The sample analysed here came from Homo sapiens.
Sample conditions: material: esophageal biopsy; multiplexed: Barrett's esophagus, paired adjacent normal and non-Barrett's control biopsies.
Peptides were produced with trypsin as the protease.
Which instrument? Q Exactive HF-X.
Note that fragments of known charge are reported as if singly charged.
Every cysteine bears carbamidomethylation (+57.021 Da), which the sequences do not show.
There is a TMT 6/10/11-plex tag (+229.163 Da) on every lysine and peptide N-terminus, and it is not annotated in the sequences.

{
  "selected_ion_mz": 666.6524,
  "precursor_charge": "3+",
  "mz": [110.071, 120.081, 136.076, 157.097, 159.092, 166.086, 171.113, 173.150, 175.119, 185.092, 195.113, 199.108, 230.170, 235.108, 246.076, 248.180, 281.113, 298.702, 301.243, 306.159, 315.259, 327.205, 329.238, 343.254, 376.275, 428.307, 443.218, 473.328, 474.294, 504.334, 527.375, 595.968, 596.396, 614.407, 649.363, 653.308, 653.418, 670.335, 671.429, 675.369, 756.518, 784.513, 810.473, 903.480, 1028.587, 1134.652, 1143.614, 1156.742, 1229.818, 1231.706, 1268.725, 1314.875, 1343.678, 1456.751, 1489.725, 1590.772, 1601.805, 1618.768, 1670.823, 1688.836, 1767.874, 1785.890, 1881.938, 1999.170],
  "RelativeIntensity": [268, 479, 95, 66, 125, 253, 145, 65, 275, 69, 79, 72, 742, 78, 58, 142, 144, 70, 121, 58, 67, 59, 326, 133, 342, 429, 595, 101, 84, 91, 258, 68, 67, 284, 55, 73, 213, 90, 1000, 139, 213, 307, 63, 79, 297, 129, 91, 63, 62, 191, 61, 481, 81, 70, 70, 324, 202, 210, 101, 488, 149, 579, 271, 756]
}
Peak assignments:
y1 +F 166.086
y2 +D 281.113
b1 +L 343.254
b2 +M 474.294
b4 +SN 675.369
b6 +LD 903.480
b11 1489.725
b12 +E 1618.768
a1 315.259
a12 1590.772
immonium F 120.081
cleaved tag 230.170
Peptide: LMSNLDSNRDNEVDF
Estimated probability: 0.90
Also possible: -
Mods: only the fixed ones
Formula: C80[13C]4H133N22[15N]O31S
Calculated monoisotopic mass: 1996.9363 Da
Error: -0.5 ppm
Share of listed intensity explained: 21%
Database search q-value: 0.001
Protein's organism: Homo sapiens
Termini: one end was not made by the enzyme